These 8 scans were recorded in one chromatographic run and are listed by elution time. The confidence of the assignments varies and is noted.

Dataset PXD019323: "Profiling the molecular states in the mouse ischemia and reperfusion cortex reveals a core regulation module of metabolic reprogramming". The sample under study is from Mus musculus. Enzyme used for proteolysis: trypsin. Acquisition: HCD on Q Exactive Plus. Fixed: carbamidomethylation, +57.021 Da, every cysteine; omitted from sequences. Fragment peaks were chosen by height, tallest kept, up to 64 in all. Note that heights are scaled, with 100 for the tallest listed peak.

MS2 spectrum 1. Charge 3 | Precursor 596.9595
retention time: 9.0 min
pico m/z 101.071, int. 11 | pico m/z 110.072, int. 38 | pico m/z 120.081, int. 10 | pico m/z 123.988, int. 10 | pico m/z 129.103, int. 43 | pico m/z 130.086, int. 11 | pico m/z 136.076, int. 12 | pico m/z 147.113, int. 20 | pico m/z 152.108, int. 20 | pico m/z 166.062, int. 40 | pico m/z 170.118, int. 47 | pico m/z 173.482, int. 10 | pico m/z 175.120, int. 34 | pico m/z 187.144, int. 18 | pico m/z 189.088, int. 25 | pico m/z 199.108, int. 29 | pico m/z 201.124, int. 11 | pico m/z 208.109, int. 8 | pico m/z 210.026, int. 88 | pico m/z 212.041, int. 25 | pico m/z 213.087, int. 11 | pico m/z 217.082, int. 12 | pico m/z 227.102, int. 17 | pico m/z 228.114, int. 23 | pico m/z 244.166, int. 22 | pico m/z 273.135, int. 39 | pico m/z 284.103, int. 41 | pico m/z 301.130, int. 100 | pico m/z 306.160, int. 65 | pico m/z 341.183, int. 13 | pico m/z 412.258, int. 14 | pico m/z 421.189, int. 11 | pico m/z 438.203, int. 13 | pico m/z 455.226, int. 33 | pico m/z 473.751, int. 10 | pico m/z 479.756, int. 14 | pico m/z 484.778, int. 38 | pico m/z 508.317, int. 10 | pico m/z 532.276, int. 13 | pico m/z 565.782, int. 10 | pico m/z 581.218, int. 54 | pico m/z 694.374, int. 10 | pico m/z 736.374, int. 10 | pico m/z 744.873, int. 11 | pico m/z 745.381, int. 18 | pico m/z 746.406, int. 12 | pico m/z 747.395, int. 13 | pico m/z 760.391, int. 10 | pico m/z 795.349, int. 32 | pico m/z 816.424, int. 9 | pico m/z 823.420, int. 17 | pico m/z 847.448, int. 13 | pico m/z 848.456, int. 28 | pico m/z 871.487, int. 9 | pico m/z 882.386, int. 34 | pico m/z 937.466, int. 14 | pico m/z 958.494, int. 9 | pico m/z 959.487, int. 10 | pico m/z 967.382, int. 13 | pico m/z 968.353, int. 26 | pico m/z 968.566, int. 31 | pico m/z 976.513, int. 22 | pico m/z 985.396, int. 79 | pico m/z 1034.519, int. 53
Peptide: YHPDKNPNEGEK[hydroxyisobutyryl]FK - 0.90
Modified residues: hydroxyisobutyrylation on K12
Matched intensity: 30%
Taxon: Mus musculus
Order taken from the database: Y1-H2, P3-N6, G10-E11, K12-F13
Annotated peaks:
301.13 → b2
1034.52 → y8
129.10 → y1-H2O
273.14 → a2
110.07 → immonium H
455.23 → int(PDKN)
147.11 → y1
745.38 → y12++ isotope
823.42 → y6
937.47 → y7
341.18 → int(PDK)
136.08 → immonium Y
744.87 → y12++
130.09 → y1-NH3
565.78 → y9-H2O++
694.37 → y5
508.32 → y3
120.08 → immonium F

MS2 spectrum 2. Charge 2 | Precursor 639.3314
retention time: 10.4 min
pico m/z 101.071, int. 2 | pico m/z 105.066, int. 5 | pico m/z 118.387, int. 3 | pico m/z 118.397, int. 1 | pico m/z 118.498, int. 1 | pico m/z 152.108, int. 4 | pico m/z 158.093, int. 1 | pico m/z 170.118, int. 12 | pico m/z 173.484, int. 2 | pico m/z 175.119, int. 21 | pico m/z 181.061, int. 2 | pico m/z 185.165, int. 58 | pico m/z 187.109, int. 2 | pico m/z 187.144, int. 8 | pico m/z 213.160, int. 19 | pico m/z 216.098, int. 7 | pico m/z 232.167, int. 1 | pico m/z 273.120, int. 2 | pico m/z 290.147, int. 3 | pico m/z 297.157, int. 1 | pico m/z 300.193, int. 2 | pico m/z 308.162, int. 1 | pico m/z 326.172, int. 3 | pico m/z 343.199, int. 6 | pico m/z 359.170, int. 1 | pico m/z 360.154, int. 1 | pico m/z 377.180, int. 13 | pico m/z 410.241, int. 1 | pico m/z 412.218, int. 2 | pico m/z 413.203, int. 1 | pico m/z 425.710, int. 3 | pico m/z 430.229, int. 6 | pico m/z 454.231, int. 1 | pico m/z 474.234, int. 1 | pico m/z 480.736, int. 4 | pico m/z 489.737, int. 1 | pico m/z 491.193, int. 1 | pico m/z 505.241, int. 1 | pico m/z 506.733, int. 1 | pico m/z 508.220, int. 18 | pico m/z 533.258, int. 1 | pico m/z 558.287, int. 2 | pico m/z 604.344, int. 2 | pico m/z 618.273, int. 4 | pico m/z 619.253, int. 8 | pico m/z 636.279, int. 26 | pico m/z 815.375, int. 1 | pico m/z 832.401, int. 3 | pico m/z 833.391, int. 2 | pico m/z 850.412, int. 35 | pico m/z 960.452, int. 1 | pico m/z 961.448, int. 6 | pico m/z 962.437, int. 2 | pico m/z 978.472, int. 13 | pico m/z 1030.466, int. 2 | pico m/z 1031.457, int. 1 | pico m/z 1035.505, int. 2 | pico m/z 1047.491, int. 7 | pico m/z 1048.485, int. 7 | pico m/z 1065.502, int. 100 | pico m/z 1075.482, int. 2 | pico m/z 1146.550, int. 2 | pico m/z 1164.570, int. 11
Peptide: IVSQK[hydroxyisobutyryl]QMSDR - 0.90
Modified residues: hydroxyisobutyrylation on K5
Matched intensity: 86%
Taxon: Mus musculus
Order taken from the database: none
Annotated peaks:
1065.50 → y8
185.17 → a2
850.41 → y6
636.28 → y5
175.12 → y1
213.16 → b2
508.22 → y4
377.18 → y3
978.47 → y7
1164.57 → y9
619.25 → y5-NH3
216.10 → int(SQ)
1048.49 → y8-NH3
1047.49 → y8-H2O
430.23 → int(SQK[hydroxyisobutyryl])
343.20 → int(QK[hydroxyisobutyryl])
961.45 → y7-NH3
480.74 → y7-H2O++
618.27 → y5-H2O
290.15 → y2
425.71 → y6++
832.40 → y6-H2O
187.11 → int(VS)
833.39 → y6-NH3
101.07 → immonium Q
412.22 → int(SQK[hydroxyisobutyryl]-H2O)
273.12 → y2-NH3
558.29 → int(SQK[hydroxyisobutyryl]Q)
300.19 → b3
491.19 → y4-NH3
158.09 → y1-NH3
359.17 → y3-H2O
960.45 → y7-H2O
410.24 → b4-H2O
489.74 → y7++
533.26 → y8++
360.15 → y3-NH3

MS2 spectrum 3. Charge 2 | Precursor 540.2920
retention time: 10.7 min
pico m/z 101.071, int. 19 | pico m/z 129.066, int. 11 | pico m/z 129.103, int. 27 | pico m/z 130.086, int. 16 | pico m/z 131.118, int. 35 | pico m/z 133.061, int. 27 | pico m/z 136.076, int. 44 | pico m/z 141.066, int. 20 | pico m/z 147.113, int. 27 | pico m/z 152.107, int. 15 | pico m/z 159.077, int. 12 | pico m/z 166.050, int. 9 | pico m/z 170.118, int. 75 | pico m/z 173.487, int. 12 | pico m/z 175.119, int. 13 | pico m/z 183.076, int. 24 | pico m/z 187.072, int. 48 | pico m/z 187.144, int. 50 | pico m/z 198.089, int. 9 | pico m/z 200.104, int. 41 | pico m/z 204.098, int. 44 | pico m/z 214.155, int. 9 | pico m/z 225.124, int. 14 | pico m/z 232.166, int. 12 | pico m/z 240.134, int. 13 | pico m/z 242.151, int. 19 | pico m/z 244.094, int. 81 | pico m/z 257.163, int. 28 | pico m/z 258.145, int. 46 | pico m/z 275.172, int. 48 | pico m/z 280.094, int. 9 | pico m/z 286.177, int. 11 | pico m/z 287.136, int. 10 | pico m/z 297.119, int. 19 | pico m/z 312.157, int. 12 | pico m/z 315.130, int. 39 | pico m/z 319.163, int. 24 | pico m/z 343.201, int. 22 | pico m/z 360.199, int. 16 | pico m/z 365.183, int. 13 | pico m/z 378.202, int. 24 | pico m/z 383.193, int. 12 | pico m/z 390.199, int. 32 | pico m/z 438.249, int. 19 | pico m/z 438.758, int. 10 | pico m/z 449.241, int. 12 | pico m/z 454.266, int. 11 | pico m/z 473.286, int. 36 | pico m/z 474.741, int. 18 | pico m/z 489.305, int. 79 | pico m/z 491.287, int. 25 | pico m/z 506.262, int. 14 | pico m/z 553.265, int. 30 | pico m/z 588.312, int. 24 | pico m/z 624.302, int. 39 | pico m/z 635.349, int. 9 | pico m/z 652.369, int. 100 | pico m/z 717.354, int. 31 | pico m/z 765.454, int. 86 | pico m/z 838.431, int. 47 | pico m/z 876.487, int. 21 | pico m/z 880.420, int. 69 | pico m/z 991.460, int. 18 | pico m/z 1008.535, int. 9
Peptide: ADQLYK[hydroxyisobutyryl]QK - 0.90
Modified residues: hydroxyisobutyrylation on K6
Matched intensity: 40%
Order taken from the database: none
Annotated peaks:
652.37 → y4
765.45 → y5
489.31 → y3
187.07 → b2
275.17 → y2
258.15 → y2-NH3
136.08 → immonium Y
315.13 → b3
257.16 → y2-H2O
147.11 → y1
129.10 → y1-H2O
491.29 → int(LYK[hydroxyisobutyryl])
876.49 → y6-NH3
297.12 → b3-H2O
101.07 → immonium Q
130.09 → y1-NH3
506.26 → int(YK[hydroxyisobutyryl]Q)
159.08 → a2
287.14 → a3
1008.54 → y7

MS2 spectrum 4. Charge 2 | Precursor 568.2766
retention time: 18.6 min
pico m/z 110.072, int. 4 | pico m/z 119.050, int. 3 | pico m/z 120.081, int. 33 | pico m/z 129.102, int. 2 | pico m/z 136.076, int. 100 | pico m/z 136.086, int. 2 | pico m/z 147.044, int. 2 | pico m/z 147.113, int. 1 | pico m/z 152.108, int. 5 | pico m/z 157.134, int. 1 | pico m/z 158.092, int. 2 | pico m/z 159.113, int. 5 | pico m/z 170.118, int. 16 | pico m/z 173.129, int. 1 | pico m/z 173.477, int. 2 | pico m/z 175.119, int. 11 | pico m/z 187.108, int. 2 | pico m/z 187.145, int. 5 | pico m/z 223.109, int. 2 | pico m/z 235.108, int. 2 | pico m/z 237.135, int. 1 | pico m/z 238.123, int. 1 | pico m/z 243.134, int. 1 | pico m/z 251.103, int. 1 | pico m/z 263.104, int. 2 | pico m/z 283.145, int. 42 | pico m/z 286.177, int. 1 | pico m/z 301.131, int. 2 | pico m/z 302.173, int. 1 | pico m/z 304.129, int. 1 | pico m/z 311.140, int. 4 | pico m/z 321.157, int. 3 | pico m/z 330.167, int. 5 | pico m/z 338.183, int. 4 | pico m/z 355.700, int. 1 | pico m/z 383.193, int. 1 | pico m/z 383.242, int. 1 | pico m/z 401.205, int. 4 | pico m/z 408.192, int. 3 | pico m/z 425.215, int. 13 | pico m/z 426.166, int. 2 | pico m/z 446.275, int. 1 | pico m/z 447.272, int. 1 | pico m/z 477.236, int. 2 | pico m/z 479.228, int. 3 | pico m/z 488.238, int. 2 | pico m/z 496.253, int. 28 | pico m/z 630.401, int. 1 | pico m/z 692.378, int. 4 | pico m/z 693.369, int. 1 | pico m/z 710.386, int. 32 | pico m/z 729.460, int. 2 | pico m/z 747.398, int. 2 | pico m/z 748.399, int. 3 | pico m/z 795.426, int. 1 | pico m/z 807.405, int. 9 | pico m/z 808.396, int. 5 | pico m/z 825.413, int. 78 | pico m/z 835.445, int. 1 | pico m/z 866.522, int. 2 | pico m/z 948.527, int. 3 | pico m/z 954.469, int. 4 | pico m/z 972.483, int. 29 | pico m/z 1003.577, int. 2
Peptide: YFDK[hydroxyisobutyryl]ASYR - 0.90
Modified residues: hydroxyisobutyrylation on K4
Matched intensity: 83%
Order taken from the database: none
Annotated peaks:
136.08 → immonium Y
825.41 → y6
283.15 → a2
120.08 → immonium F
710.39 → y5
972.48 → y7
496.25 → y4
425.22 → y3
175.12 → y1
807.41 → y6-H2O
330.17 → int(DK[hydroxyisobutyryl])
692.38 → y5-H2O
338.18 → y2
401.21 → int(DK[hydroxyisobutyryl]A)
311.14 → b2
954.47 → y7-H2O
321.16 → y2-NH3
479.23 → y4-NH3
408.19 → y3-NH3
477.24 → int(FDK[hydroxyisobutyryl])
158.09 → y1-NH3
426.17 → b3
235.11 → int(FD-CO)
223.11 → int(SY-CO)
263.10 → int(FD)
488.24 → int(DK[hydroxyisobutyryl]AS)
286.18 → int(K[hydroxyisobutyryl]A)
251.10 → int(SY)
355.70 → y5++
302.17 → int(DK[hydroxyisobutyryl]-CO)

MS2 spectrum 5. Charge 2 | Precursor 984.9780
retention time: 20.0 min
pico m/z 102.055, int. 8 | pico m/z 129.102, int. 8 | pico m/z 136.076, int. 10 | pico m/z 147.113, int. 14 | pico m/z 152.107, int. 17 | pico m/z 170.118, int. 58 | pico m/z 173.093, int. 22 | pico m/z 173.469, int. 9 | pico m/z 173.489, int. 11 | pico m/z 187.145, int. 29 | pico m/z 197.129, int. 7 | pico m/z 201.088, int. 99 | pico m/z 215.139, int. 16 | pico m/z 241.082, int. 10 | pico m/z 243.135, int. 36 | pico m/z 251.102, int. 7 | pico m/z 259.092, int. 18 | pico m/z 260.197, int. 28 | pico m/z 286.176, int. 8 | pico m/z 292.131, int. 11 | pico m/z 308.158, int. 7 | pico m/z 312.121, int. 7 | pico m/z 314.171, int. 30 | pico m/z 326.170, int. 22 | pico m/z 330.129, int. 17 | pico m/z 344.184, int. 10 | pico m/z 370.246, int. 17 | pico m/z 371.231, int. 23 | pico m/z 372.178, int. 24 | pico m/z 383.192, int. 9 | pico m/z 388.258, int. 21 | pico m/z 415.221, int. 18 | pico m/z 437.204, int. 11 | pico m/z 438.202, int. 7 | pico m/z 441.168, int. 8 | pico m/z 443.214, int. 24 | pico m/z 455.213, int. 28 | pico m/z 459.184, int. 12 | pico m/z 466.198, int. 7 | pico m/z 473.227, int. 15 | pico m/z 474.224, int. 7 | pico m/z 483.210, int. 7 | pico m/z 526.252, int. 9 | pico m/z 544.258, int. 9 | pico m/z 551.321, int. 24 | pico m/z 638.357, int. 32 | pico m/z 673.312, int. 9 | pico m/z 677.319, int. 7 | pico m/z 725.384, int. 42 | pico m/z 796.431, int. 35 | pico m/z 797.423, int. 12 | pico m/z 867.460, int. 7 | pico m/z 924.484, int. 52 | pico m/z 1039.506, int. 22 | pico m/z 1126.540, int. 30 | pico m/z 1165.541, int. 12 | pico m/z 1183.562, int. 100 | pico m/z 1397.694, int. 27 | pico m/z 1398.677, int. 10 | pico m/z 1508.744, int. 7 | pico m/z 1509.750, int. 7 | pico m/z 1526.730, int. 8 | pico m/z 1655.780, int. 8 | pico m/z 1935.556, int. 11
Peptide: AEIEEK[hydroxyisobutyryl]GSDGAASSYQLK - 0.90
Modified residues: hydroxyisobutyrylation on K6
Matched intensity: 76%
Taxon: Mus musculus
Order taken from the database: A1-E2
Annotated peaks:
1183.56 → y12
201.09 → b2
924.48 → y9
725.38 → y6
243.14 → int(EI)
796.43 → y7
638.36 → y5
1126.54 → y11
314.17 → b3
260.20 → y2
455.21 → int(EEK[hydroxyisobutyryl]-H2O)
1397.69 → y13
443.21 → b4
551.32 → y4
372.18 → int(EIE)
371.23 → y3-NH3
173.09 → a2
1039.51 → y10
326.17 → int(EK[hydroxyisobutyryl]-H2O)
388.26 → y3
259.09 → int(EE)
415.22 → a4
370.25 → y3-H2O
215.14 → int(EI-CO)
473.23 → int(EEK[hydroxyisobutyryl])
147.11 → y1
1165.54 → y12-H2O
292.13 → int(YQ)
344.18 → int(EK[hydroxyisobutyryl])
136.08 → immonium Y
241.08 → int(EE-H2O)
1655.78 → y15
102.06 → immonium E
129.10 → y1-H2O
1526.73 → y14
286.18 → a3
867.46 → y8
251.10 → int(SY)
474.22 → int(K[hydroxyisobutyryl]GSD)
466.20 → int(SSYQ)

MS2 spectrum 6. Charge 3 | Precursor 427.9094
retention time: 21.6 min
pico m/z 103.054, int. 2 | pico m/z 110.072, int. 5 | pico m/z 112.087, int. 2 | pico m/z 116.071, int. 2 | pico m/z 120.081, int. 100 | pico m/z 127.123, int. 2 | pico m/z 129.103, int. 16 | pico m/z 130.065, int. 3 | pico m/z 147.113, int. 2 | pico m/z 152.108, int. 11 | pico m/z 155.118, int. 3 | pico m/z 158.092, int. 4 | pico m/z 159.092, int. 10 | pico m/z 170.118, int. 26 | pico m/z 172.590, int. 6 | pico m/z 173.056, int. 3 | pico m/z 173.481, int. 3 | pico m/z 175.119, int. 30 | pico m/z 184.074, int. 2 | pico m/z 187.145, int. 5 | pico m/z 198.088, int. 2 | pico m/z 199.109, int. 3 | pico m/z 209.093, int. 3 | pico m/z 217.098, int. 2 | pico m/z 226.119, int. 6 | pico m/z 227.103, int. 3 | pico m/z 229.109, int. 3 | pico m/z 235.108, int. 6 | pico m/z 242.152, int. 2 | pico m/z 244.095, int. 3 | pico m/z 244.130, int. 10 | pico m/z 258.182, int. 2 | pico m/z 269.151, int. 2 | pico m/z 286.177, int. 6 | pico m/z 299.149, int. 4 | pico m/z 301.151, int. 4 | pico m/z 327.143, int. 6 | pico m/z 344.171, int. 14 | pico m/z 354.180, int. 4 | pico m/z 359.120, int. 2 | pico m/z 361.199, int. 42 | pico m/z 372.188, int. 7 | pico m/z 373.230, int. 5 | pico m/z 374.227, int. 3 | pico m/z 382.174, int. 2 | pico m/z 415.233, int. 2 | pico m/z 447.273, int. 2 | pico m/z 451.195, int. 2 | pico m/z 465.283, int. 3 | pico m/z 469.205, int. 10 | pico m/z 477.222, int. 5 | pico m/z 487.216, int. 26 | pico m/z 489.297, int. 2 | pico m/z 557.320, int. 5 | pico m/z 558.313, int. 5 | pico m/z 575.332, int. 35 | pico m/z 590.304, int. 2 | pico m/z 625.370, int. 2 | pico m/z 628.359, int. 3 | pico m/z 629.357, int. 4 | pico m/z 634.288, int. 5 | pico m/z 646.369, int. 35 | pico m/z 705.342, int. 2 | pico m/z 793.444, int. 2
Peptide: LK[hydroxyisobutyryl]HLNLGMNR - 0.30
Annotated peaks:
175.12 → y1
344.17 → y6-NH3++
110.07 → immonium H
477.22 → y4
158.09 → y1-NH3
465.28 → b3
112.09 → immonium R-NH3
590.30 → y5
447.27 → b3-H2O

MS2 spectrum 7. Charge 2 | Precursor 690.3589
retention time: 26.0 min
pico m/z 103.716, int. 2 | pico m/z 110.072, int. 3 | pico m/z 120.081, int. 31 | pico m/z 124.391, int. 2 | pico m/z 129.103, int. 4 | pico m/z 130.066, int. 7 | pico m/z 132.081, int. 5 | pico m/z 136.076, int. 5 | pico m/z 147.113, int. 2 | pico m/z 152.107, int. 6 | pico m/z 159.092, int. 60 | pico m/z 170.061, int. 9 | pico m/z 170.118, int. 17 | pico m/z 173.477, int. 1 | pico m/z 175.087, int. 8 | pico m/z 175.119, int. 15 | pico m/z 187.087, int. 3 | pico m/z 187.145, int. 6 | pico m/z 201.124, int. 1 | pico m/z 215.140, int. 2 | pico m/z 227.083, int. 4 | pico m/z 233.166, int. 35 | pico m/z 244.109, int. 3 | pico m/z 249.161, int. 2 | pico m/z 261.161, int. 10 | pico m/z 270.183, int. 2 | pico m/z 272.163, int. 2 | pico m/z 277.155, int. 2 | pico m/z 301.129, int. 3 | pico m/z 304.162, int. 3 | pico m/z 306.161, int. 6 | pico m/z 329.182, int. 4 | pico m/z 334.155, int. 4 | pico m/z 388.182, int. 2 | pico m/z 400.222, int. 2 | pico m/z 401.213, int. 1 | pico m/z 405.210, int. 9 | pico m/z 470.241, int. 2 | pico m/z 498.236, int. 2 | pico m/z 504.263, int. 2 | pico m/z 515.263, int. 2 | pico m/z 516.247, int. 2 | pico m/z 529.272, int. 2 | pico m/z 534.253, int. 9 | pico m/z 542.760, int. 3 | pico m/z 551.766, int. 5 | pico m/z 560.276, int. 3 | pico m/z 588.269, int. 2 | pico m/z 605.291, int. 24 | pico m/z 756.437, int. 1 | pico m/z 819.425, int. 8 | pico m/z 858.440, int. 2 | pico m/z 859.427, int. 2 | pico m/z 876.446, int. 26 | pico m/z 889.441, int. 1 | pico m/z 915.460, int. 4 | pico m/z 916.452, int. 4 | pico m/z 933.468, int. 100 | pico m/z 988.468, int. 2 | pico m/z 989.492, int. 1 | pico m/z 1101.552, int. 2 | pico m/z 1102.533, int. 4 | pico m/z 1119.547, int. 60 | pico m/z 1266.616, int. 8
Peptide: IFWGGK[hydroxyisobutyryl]AETER - 0.90
Modified residues: hydroxyisobutyrylation on K6
Matched intensity: 80%
Taxon: Mus musculus
Order taken from the database: none
Annotated peaks:
933.47 → y8
1119.55 → y9
159.09 → immonium W
233.17 → a2
120.08 → immonium F
876.45 → y7
605.29 → y5
175.12 → y1
261.16 → b2
405.21 → y3
534.25 → y4
1266.62 → y10
819.43 → y6
306.16 → int(FW-CO)
551.77 → y9-NH3++
329.18 → int(GGK[hydroxyisobutyryl])
915.46 → y8-H2O
334.16 → int(FW)
560.28 → y9++
304.16 → y2
244.11 → int(WG)
301.13 → int(WGG)
515.26 → int(WGGK[hydroxyisobutyryl])
504.26 → b4
400.22 → int(GGK[hydroxyisobutyryl]A)
388.18 → y3-NH3
858.44 → y7-H2O
516.25 → y4-H2O
588.27 → y5-NH3
859.43 → y7-NH3
272.16 → int(GK[hydroxyisobutyryl])
401.21 → y6-H2O++

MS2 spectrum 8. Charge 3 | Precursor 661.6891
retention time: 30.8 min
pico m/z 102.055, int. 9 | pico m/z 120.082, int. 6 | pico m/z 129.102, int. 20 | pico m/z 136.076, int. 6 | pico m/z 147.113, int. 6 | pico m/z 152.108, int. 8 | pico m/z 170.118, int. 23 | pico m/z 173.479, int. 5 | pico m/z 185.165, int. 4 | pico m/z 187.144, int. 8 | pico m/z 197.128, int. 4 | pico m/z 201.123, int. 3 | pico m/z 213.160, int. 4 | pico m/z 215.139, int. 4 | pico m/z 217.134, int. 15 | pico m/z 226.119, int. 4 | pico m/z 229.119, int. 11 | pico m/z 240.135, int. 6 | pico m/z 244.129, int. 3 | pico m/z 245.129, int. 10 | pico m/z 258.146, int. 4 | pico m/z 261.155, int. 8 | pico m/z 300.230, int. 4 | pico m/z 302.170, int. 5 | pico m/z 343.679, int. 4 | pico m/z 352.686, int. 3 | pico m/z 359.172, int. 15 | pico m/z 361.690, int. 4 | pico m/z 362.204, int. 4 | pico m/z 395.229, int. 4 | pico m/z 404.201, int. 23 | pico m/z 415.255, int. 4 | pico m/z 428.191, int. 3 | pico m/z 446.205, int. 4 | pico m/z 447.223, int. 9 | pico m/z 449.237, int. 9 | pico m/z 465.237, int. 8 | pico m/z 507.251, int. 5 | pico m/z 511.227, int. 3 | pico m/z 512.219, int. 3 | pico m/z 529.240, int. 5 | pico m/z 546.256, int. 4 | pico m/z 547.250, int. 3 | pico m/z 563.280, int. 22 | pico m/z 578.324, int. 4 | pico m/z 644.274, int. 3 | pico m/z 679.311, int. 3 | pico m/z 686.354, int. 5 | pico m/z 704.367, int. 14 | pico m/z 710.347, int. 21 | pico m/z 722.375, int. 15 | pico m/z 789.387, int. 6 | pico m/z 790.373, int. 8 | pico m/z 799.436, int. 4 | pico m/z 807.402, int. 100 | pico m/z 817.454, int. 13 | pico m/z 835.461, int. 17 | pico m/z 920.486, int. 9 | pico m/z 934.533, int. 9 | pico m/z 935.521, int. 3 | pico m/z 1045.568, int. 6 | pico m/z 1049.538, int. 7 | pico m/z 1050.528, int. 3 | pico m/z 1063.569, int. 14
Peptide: EKYSK[hydroxyisobutyryl]IVEIPFNSTNK - 0.90
Modified residues: hydroxyisobutyrylation on K5
Matched intensity: 82%
Taxon: Mus musculus
Order taken from the database: E1-K2, Y3-K5
Annotated peaks:
807.40 → y7
404.20 → y7++
563.28 → y5
710.35 → y6
129.10 → y1-H2O
835.46 → b6
722.38 → b5
359.17 → int(PFN)
217.13 → int(PF-CO)
1063.57 → b8
704.37 → b5-H2O
817.45 → b6-H2O
229.12 → int(VE)
245.13 → int(PF)
934.53 → b7
920.49 → y8
447.22 → int(YSK[hydroxyisobutyryl]-H2O)
449.24 → y4
102.06 → a1
790.37 → y7-NH3
465.24 → int(YSK[hydroxyisobutyryl])
261.16 → y2
1049.54 → y9
1045.57 → b8-H2O
240.14 → b2-H2O
147.11 → y1
136.08 → immonium Y
120.08 → immonium F
789.39 → y7-H2O
302.17 → int(SK[hydroxyisobutyryl])
546.26 → y5-NH3
446.21 → int(PFNS)
213.16 → int(IV)
258.15 → b2
362.20 → y3
185.17 → int(IV-CO)
415.26 → int(SK[hydroxyisobutyryl]I)
361.69 → b5++
578.32 → int(YSK[hydroxyisobutyryl]I)
201.12 → int(VE-CO)
244.13 → y2-NH3
352.69 → b5-H2O++
547.25 → int(PFNST)